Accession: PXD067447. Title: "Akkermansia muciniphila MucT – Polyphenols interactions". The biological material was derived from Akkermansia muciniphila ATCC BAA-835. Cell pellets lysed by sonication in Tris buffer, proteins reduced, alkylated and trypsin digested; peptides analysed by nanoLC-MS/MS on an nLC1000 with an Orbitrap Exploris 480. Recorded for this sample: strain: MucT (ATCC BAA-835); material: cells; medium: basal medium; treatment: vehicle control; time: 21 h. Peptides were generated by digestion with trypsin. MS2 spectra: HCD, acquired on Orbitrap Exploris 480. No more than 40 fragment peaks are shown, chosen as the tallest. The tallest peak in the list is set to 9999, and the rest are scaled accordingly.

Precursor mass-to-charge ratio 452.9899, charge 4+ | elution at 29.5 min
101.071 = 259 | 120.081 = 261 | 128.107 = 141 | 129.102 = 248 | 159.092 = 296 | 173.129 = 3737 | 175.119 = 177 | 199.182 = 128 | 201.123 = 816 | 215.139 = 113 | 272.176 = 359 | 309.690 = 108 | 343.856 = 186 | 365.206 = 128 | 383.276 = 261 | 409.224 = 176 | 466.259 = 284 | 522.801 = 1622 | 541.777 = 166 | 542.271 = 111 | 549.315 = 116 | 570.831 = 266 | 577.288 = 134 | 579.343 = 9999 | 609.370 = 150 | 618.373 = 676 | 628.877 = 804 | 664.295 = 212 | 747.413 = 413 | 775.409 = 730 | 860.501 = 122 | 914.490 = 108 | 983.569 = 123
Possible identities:
* FKDGDTVWIEPFRAK (fairly confident)
Chemical formula: C85H125N21O23; Calculated monoisotopic mass: 1807.9257 Da; Precursor mass error: +2.6 ppm; Backbone bonds with an ion: 4 of 14; Precursor neutral mass: 1807.930 Da; Order not shown by the fragments: F1-T6, V7-W8, P11-K15
Peak labels:
ion	m/z
y(5)	618.373
y(5) 2+	309.690
y(6) +E	747.413
y(7) +I	860.501
b(6)	664.295
y(1)-H2O	129.102
y(2)-NH3	201.123
y(6)-H2O 2+	365.206
imm(F)	120.081
imm(W)	159.092